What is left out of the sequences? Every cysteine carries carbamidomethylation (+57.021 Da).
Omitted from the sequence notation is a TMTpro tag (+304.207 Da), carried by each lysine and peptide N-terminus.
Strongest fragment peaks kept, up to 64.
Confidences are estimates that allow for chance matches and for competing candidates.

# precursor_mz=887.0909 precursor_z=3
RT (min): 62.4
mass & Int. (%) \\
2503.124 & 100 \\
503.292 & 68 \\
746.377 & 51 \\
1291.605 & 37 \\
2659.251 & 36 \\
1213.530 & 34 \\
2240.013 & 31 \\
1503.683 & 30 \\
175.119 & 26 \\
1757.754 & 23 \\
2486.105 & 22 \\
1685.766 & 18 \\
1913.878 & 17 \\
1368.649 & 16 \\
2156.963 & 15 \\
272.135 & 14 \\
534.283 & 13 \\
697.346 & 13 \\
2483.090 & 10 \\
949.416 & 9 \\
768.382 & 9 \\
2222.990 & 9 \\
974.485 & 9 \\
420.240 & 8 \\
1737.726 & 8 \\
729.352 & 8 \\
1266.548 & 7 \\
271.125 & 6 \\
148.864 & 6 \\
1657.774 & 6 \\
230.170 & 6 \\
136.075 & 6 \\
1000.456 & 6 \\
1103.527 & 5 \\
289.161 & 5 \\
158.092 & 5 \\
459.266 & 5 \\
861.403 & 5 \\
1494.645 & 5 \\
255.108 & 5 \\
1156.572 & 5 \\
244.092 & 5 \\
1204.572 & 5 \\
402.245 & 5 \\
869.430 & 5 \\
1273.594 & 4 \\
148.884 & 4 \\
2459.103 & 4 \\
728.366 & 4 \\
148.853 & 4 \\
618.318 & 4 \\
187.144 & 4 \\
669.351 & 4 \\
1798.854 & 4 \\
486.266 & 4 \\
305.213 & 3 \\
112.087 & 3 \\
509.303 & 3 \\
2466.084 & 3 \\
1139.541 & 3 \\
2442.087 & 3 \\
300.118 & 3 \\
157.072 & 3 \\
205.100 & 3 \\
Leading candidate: N(+0.98)NYATMRPDSTEIDQDTINR (98%)
Mods: deamidation on N1
Elemental formula: C103[13C]7H176N30[15N]2O42S
Calculated monoisotopic mass: 2658.2516 Da
Mass error: -0.3 ppm
Bonds covered: 17 of 19
Observed mass: 2658.251 Da
Matched peaks:
y4: 503.29
y6: 746.38
y11: 1291.61
parent: 2659.25
y19: 2240.01
y13: 1503.68
y1: 175.12
b12: 1685.77
b14: 1913.88
b9: 1368.65
b16: 2156.96
y2-NH3: 272.14
b2: 534.28
b3: 697.35
b4: 768.38
y19-NH3: 2222.99
y8: 974.49
b1: 420.24
y6-NH3: 729.35
a12: 1657.77
immonium Y: 136.08
y9: 1103.53
y2: 289.16
y1-NH3: 158.09
y7: 861.40
b7: 1156.57
internal-DQ: 244.09
y10: 1204.57
y3: 402.25
b5: 869.43
y11-H2O: 1273.59
y6-H2O: 728.37
y5: 618.32
a3: 669.35
b13: 1798.85
y4-NH3: 486.27
whole tag: 305.21
immonium R-NH3: 112.09
b7-NH3: 1139.54
internal-PDS: 300.12

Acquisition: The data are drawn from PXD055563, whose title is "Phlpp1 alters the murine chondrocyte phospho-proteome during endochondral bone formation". The sample is from Mus musculus. The sample: material: chondrocytes; extract: total protein (unenriched); fraction: 10. The proteins were cleaved with trypsin. Spectra from Orbitrap Fusion Lumos.